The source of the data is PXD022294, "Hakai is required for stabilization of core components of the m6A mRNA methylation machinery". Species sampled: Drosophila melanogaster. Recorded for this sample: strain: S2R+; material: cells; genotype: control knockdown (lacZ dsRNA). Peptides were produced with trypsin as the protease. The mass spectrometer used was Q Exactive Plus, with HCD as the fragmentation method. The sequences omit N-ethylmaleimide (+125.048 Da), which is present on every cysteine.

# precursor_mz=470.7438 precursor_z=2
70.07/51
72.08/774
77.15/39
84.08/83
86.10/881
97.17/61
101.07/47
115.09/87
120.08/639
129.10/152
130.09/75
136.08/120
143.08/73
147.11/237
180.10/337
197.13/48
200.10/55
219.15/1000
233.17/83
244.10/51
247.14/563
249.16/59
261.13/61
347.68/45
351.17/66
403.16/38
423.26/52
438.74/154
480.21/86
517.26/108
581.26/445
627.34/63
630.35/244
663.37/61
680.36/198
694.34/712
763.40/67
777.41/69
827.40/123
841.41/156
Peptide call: VFITEM(ox)GK
Confidence: 0.99
Other possibilities: nothing close
Elemental formula: C42H69N9O13S
Calculated monoisotopic mass: 939.4736 Da
Explained intensity: 79%
Bonds covered: 6 of 7
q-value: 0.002
Species: Drosophila melanogaster
Neutral mass: 939.473 Da
Order taken from the database: M6-G7
Peak annotations: 147.11 = y1+ +K, 351.17 = y3+ +M(ox)G, 480.21 = y4+ +E, 581.26 = y5+ +T, 694.34 = y6+ +I, 347.68 = y6++, 841.41 = y7+ +F, 247.14 = b2+ +VF, 129.10 = y1-H2O+, 130.09 = y1-NH3+, 517.26 = y5-CH4SO+, 630.35 = y6-CH4SO+, 777.41 = y7-CH4SO+, 219.15 = a2+, 438.74 = precursor-CH4SO++, 72.08 = imm(V), 84.08 = imm(K-NH3), 86.10 = imm(L/I), 120.08 = imm(F)